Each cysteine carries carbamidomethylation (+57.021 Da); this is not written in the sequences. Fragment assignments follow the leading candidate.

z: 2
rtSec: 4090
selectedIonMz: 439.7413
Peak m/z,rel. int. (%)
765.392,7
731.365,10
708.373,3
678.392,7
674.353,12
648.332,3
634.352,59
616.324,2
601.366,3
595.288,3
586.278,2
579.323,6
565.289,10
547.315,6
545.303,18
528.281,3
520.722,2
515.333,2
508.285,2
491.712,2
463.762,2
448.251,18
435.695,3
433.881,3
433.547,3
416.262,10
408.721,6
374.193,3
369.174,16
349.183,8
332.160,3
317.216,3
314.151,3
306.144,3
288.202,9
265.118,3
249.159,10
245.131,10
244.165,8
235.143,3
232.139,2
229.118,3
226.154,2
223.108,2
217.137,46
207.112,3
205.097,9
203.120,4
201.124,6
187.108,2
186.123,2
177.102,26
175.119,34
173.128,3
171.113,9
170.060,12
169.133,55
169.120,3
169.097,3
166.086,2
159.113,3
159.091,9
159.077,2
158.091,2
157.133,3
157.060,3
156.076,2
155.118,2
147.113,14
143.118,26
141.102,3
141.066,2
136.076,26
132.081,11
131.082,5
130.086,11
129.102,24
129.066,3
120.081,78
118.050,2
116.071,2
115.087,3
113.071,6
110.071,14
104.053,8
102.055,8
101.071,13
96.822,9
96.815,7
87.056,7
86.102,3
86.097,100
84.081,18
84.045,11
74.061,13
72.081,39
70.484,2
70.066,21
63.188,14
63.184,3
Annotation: immonium V (72.081) | immonium L/I (86.097) | immonium M (104.053) | y1-NH3 (158.091) | y1 (175.119) | a2 (217.137) | b2 (245.131) | b3-H2O (314.151) | b3 (332.160) | y3 (349.183) | y7-H2O++ (374.193) | y4 (448.251) | y5 (547.315) | y6 (634.352) | y7 (765.392)
Proposed peptide: LMSVVSSR (very high, 99%)
Chemical formula: C36H67N11O12S; Calculated monoisotopic mass: 877.4691 Da; Explained intensity: 33%; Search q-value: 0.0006; Neutral mass: 877.468 Da; Residues whose order the peaks leave open: none

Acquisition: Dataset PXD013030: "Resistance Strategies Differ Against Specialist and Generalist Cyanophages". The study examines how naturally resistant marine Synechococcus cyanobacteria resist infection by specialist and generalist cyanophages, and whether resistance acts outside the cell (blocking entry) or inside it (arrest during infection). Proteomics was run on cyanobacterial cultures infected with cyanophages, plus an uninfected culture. The proteins had been digested by trypsin. How were the spectra acquired? On Q Exactive, using HCD.